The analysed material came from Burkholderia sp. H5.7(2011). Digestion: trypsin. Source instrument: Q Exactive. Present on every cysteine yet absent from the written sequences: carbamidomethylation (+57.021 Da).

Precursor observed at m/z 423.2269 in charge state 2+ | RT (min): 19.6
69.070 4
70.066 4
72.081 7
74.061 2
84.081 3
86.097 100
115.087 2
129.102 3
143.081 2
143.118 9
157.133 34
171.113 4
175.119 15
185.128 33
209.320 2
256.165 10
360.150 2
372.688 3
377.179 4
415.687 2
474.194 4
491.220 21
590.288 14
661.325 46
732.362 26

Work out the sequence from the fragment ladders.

The neutral mass calculated from the precursor m/z 423.2269 and charge 2+ is 844.439 Da.

y series (read from the C-terminus; start 19.018, water plus a proton):
y1 175.119: +156.101 = R
y3 377.179: +202.060 = possibly A + M, or D + S
y4 491.220: +114.041 = N
y5 590.288: +99.068 = V
y6 661.325: +71.037 = A
y7 732.362: +71.037 = A
Mass difference, last y ion to MH+: 113.08 = L/I

Reading the b ions from the N-terminus, with a proton (1.007) as the start:
b2 185.128: +184.121 = possibly A + L/I
b3 256.165: +71.037 = A

These steps get as far as LAAVN<202.060>R, leaving the gaps open. Each L may be isoleucine.

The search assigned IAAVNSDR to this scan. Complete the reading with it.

The gap of 202.060 is SD, calculated 202.059.
The peptide's calculated mass is 844.440 Da.

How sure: secure, 99%
Fragment assignments:
immonium V: 72.08
immonium L/I: 86.10
internal AA-CO: 115.09
internal AA: 143.08
internal AV-CO: 143.12
a2: 157.13
internal AV: 171.11
y1: 175.12
b2: 185.13
b3: 256.17
y3-NH3: 360.15
y3: 377.18
y4-NH3: 474.19
y4: 491.22
y5: 590.29
y6: 661.33
y7: 732.36